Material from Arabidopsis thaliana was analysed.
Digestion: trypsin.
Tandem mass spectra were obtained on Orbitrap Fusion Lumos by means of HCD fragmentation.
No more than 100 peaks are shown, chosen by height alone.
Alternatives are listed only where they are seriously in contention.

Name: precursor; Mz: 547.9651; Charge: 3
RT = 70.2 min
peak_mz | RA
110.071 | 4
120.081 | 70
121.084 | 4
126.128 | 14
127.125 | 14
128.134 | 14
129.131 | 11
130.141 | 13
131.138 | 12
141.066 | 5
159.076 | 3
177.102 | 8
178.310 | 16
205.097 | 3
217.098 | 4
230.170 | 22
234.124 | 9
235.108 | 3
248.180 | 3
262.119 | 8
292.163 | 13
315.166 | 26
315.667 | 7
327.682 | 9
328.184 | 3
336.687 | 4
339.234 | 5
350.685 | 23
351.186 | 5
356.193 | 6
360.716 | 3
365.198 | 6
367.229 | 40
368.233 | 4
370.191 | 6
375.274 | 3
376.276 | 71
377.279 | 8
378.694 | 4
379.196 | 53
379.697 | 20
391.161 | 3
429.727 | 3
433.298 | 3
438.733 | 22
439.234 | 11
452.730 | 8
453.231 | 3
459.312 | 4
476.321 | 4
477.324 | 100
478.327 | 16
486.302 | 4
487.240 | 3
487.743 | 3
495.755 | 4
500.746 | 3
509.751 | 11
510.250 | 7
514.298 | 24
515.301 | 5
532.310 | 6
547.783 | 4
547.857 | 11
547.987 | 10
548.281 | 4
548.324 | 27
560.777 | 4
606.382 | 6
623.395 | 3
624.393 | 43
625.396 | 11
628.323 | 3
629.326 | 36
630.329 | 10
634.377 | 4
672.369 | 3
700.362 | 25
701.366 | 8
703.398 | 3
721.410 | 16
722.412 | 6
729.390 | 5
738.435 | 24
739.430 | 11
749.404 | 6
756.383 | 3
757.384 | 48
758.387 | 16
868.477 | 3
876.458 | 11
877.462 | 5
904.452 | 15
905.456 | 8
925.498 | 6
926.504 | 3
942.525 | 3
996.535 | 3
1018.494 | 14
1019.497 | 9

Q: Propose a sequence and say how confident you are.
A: [TMT6plex]-HFN[Deamidated]AGFNFTK[TMT6plex]
P(correct): 0.99

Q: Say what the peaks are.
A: 376.28 y1, 477.32 y2, 624.39 y3, 738.44 y4, 942.53 y6, 367.23 b1, 514.30 b2, 629.33 b3, 315.17 b3²⁺, 700.36 b4, 350.69 b4²⁺, 757.38 b5, 379.20 b5²⁺, 904.45 b6, 452.73 b6²⁺, 1018.49 b7, 509.75 b7²⁺, 459.31 y2-H2O, 606.38 y3-H2O, 721.41 y4-NH3, 360.72 y4-H2O²⁺, 868.48 y5-NH3, 925.50 y6-NH3, 996.54 y7-NH3, 370.19 b5-H2O²⁺, 500.75 b7-H2O²⁺, 339.23 a1, 486.30 a2, 672.37 a4, 729.39 a5, 876.46 a6, 177.10 int. GF-CO, 205.10 int. GF, 234.12 int. FN-CO, 262.12 int. FN, 391.16 int. FN[Deamidated]AG, 110.07 H immonium, 120.08 F immonium, 230.17 cleaved tag, 126.13 reporter ion, 127.13 reporter ion, 128.13 reporter ion, 129.13 reporter ion, 130.14 reporter ion, 131.14 reporter ion, 121.08 F immonium iso1, 315.67 b3²⁺ iso1, 351.19 b4²⁺ iso1, 368.23 b1 iso1, 377.28 y1 iso1, 379.70 b5²⁺ iso1, 453.23 b6²⁺ iso1, 478.33 y2 iso1, 510.25 b7²⁺ iso1, 515.30 b2 iso1, 625.40 y3 iso1, 630.33 b3 iso1, 701.37 b4 iso1, 722.41 y4-NH3 iso1, 758.39 b5 iso1, 877.46 a6 iso1, 905.46 b6 iso1, 926.50 y6-NH3 iso1, 1019.50 b7 iso1

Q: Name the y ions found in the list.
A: y1, y2, y3, y4 and y6.

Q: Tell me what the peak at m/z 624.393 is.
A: That peak, m/z 624.393, is y3: the last 3 residues (FTK), charge 1+.

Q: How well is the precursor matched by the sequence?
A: With a calculated m/z of 547.9645, the error comes to +1.1 ppm.